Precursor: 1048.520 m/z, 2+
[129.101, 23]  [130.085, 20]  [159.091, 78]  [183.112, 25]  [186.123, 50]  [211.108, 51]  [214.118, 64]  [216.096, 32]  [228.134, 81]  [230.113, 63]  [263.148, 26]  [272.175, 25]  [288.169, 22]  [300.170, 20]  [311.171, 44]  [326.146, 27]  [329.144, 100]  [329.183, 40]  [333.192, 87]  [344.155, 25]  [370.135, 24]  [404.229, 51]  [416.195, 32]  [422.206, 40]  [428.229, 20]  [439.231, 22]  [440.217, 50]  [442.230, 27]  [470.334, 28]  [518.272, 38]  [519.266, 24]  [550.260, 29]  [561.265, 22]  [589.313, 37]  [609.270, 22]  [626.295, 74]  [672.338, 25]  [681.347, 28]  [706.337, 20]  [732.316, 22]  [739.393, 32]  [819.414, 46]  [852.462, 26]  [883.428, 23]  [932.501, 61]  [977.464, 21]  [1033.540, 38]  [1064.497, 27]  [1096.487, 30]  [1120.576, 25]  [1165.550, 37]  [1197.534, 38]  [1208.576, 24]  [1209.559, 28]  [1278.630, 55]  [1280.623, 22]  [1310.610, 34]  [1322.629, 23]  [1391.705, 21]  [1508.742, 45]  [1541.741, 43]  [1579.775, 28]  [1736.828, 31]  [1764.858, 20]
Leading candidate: NVDLLSDMVQ[+0.9840]EHDEPILK [0.20]; NVDLLSDMVQEHDEPILK as its M+1 isotope [0.15]; another sequence or form [0.65]
Neutral mass: 2095.025 Da
Marked peaks for the first candidate:
- y1-H2O, 129.101
- y1-NH3, 130.085
- a2, 186.123
- b2, 214.118
- b3, 329.144
- b4, 442.230
- y4, 470.334
- y11-NH3, 1322.629

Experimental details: Sample organism: Mus musculus. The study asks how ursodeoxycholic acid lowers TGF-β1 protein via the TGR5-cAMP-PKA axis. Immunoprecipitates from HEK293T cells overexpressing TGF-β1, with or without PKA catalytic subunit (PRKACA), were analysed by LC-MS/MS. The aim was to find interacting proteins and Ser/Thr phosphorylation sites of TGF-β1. Conditions of this sample: strain: HEK293T; material: immunoprecipitate from cells. Digestion was done with trypsin. Acquired on Orbitrap Fusion Lumos with HCD.